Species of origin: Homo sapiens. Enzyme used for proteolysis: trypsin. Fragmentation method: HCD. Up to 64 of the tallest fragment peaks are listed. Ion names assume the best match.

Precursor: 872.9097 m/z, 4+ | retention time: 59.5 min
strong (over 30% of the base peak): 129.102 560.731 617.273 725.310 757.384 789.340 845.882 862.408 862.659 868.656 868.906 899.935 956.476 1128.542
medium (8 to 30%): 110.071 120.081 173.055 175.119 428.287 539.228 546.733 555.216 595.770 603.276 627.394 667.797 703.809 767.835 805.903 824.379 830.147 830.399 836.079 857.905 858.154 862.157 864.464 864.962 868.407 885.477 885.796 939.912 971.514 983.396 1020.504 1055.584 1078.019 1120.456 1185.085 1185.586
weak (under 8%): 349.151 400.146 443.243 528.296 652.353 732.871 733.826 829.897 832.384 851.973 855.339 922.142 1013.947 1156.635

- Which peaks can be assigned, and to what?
  y1 (175.119) | y6 (757.384) | y7 (885.477) | y7²⁺ (443.243) | y9 (1055.584) | y9²⁺ (528.296) | y10 (1156.635) | y11²⁺ (652.353) | y13²⁺ (805.903) | y15²⁺ (899.935) | y16²⁺ (956.476) | y17²⁺ (1020.504) | y18²⁺ (1078.019) | y19²⁺ (1128.542) | y20²⁺ (1185.085) | y21³⁺ (836.079) | y28⁴⁺ (829.897) | b1 (173.055) | b5 (555.216) | b7 (855.339) | b8 (983.396) | b9 (1120.456) | b9²⁺ (560.731) | b10²⁺ (617.273) | b11²⁺ (667.797) | b12²⁺ (725.310) | b13²⁺ (789.340) | b14²⁺ (845.882) | b16²⁺ (939.912) | b4-H2O (400.146) | p-H2O⁴⁺ (868.407) | p-NH3⁴⁺ (868.656) | imm. H (110.071) | imm. F (120.081) | y28⁴⁺ isotope (830.147) | y28⁴⁺ 2nd isotope (830.399) | p-NH3⁴⁺ isotope (868.906) | y20²⁺ isotope (1185.586)

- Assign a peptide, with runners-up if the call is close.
  [Carbamyl]-EGSTHNWQHITDQIGMFC[Carbamidomethyl]FTGLKPEQVER
Chance of being right: 99%